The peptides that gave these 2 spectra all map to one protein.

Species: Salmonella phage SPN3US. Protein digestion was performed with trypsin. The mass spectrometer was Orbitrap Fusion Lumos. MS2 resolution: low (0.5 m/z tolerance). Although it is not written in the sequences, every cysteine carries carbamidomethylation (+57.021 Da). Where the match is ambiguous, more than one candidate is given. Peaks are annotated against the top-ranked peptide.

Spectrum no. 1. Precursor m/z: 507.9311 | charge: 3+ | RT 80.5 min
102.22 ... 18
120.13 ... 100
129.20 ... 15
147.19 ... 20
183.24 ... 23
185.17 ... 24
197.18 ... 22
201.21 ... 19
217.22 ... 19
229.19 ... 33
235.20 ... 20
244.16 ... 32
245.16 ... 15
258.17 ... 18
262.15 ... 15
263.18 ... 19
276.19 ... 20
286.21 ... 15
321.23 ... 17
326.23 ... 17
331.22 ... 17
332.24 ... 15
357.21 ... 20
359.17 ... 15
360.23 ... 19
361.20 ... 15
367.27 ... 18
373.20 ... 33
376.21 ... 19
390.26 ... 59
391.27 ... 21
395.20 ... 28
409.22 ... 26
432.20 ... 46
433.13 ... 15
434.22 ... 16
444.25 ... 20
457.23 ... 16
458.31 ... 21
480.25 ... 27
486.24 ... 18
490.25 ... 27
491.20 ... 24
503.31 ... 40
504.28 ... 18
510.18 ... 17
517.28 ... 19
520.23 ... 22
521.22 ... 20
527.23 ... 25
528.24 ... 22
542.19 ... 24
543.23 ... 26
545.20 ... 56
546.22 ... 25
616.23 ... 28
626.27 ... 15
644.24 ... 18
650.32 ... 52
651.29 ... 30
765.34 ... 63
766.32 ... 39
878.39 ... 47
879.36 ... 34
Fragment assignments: 120.13 [imm. F], 147.19 [y1], 276.19 [y2 or a3], 390.26 [y3], 391.27 [y3 M+1], 432.20 [b4], 433.13 [b4 M+1], 486.24 [y4-NH3], 503.31 [y4], 504.28 [y4 M+1], 510.18 [b9++], 517.28 [a5], 527.23 [b5-H2O], 545.20 [b5], 546.22 [b5 M+1], 626.27 [b6-H2O], 644.24 [b6], 650.32 [y5], 765.34 [y6], 766.32 [y6 M+1], 878.39 [y7]
Matches:
  TSDQLVLDFINEK 99%

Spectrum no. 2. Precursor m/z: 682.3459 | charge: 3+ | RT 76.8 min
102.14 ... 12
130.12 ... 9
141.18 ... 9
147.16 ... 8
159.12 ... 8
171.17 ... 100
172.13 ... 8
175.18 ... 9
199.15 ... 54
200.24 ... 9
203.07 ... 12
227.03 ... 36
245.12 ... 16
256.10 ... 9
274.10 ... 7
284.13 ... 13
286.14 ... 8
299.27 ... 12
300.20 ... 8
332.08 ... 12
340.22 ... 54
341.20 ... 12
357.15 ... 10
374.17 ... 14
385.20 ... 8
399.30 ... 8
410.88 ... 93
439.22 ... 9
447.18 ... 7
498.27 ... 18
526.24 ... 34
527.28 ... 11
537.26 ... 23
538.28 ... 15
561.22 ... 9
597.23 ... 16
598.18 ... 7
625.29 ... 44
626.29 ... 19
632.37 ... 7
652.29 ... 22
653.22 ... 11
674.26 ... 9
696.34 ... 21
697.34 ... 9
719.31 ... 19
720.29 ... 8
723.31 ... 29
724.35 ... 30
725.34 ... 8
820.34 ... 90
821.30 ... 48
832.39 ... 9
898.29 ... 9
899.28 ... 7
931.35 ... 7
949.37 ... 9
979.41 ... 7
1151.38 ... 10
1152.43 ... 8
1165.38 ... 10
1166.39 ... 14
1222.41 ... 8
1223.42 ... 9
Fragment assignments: 147.16 [y1], 159.12 [imm. W], 171.17 [a2], 199.15 [b2], 357.15 [y3-NH3], 374.17 [y3], 410.88 [y7++], 537.26 [y4], 652.29 [y5], 653.22 [y5 M+1], 696.34 [a6], 723.31 [y6], 724.35 [b6], 725.34 [b6 M+1], 820.34 [y7], 821.30 [y7 M+1], 931.35 [y8-H2O], 949.37 [y8], 1151.38 [y10], 1152.43 [y10 M+1], 1222.41 [y11]
Matches:
  VVPELWVASDEPADYNLK 99%

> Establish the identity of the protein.
Virion structural protein (SPN3US_0141, G5DEN4).

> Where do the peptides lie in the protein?
TSDQLVLDFINEK (7-19), VVPELWVASDEPADYNLK (228-245).

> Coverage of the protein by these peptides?
10% (31 of 303 residues).